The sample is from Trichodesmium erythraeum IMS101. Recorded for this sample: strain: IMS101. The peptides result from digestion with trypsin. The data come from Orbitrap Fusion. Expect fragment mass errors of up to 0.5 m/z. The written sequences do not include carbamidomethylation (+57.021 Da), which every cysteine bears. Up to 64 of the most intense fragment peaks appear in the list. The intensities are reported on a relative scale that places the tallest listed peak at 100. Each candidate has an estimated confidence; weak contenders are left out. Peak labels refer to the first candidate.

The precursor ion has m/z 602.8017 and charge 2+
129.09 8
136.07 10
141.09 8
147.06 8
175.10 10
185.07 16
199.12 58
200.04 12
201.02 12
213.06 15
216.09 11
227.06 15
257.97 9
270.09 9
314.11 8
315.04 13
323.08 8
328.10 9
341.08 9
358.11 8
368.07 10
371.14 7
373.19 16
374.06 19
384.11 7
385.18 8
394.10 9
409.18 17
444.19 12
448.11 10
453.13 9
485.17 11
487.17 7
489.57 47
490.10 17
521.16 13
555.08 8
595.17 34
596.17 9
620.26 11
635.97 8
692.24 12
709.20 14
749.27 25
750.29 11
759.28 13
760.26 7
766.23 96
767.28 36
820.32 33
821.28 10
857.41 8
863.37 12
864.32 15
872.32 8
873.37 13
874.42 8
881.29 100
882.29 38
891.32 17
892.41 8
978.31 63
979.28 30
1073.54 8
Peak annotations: 175.10 is y1 | 409.18 is y3 | 595.17 is y5 | 709.20 is y6 | 766.23 is y7 | 384.11 is y7²⁺ | 881.29 is y8 | 978.31 is y9 | 489.57 is y9²⁺ | 227.06 is b2 | 521.16 is y4-NH3 | 692.24 is y6-NH3 | 199.12 is a2 | 596.17 is y5 iso1 | 767.28 is y7 iso1 | 882.29 is y8 iso1 | 979.28 is y9 iso1
Candidate: LLPDGNGEFSR (prob. 0.99)
Mods: none
Chemical formula: C52H81N15O18
Precursor mass error: +0.4 ppm
Explained intensity: 53%
Backbone bonds with an ion: 7 of 10
Taxon: Trichodesmium erythraeum
Peptide ends: one end was not made by the enzyme
Order not fixed by the main ion series: G7-E8, F9-S10